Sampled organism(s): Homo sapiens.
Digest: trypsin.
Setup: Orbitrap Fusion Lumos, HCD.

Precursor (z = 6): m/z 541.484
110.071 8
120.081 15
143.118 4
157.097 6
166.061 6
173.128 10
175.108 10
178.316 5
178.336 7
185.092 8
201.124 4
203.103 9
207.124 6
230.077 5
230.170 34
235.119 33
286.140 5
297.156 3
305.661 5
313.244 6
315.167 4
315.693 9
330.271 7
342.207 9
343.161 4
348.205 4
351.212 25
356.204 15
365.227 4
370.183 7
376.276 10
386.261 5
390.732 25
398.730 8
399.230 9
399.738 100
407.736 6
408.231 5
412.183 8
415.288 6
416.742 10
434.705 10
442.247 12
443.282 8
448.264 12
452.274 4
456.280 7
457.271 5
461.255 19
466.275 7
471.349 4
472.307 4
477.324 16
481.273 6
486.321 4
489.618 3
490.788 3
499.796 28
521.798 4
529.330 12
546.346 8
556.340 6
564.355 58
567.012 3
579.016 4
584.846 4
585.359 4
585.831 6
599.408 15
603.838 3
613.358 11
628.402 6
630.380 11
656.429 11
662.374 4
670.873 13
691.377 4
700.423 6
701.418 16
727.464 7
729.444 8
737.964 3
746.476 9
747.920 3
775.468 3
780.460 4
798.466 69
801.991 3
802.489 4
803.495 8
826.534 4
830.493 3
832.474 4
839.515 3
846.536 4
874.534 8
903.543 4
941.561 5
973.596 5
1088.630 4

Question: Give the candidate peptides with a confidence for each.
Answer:
1) TTTGNK(tmt)VFGALK(tmt)GAVDGGLSIPHSTK(tmt) (almost certain)

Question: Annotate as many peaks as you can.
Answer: y5^2 = 399.738, y5 = 798.466, y3 = 564.355, cleaved tag = 230.170, int. PH = 235.119, y7^2 = 499.796, y4^2 = 351.212, y5-H2O^2 = 390.732, y2 = 477.324, y4 = 701.418, int. GALK(tmt) = 599.408, immonium F = 120.081, y11^2 = 670.873, int. GNK(tmt) = 529.330, int. TGNK(tmt) = 630.380, y10^2 = 613.358, y1 = 376.276, int. LS-CO = 173.128, a2 = 175.108, b6^2 = 416.742, b2 = 203.103, y4-H2O^2 = 342.207, immonium H = 110.071, y3-H2O = 546.346, b2-H2O = 185.092, b7^2 = 466.275, y6^2 = 456.280, int. GNK(tmt)V = 628.402, int. PH-CO = 207.124, int. K(tmt)G = 415.288, y8^2 = 556.340, b6-H2O^2 = 407.736, int. DGG = 230.077, b7-H2O^2 = 457.271, b6-NH3^2 = 408.231, b3-H2O = 286.140, b4-H2O = 343.161, b6 = 832.474, y9^2 = 584.846, int. NK(tmt) = 472.307, int. K(tmt)GA = 486.321, int. LK(tmt) = 471.349, int. GGLS = 315.167, int. IPH = 348.205, y5-H2O = 780.460, int. LS = 201.124, y7-H2O^2 = 490.788, b12-NH3^2 = 830.493, b10^2 = 603.838

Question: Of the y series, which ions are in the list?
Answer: y1, y2, y3, y4, y5, y6, y7, y8, y9, y10 and y11.

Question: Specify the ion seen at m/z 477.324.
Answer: That peak, m/z 477.324, is y2: the last 2 residues (TK), charge 1+.

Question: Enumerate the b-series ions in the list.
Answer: b2, b6, b7 and b10.

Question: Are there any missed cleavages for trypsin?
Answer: missed=2; after K6 and K12.